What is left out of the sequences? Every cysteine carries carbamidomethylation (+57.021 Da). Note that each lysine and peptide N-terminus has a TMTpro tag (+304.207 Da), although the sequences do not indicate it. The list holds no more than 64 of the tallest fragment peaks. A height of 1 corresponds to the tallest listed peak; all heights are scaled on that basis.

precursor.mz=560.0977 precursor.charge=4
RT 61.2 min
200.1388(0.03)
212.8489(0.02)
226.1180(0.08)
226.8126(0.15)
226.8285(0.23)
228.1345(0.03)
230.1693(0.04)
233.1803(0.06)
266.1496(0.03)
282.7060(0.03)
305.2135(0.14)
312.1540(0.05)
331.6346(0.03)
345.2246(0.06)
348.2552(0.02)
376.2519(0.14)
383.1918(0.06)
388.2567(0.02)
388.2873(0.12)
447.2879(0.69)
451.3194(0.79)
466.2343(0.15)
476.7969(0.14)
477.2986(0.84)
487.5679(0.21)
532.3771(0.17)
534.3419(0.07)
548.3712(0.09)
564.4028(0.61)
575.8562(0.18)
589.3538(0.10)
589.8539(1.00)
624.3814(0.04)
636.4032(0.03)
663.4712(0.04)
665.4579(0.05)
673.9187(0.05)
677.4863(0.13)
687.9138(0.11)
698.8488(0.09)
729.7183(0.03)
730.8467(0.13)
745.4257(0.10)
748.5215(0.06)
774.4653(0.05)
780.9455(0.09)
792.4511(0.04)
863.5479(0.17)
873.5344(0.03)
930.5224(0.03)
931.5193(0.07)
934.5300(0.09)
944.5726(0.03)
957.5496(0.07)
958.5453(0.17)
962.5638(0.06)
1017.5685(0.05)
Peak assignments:
- internal PQ, 226.1180
- y2^2, 282.7060
- intact tag, 305.2135
- internal PVN[Deamidated], 312.1540
- internal PVN[Deamidated]A, 383.1918
- y1, 451.3194
- b3^2, 477.2986
- y2, 564.4028
- b5^2, 589.8539
- y3, 677.4863
- b7^2, 687.9138
- b8^2, 745.4257
- y4, 748.5215
- b9^2, 780.9455
- y5, 863.5479
Proposed sequence: TDKPQPVN[Deamidated]ALLK, 99%
Molecular formula: C83[13C]21H176N18[15N]6O28
Precursor error: +0.2 ppm
Backbone bonds with an ion: 7 of 11
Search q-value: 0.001

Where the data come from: The digesting enzyme was trypsin. Measured on Orbitrap Fusion Lumos.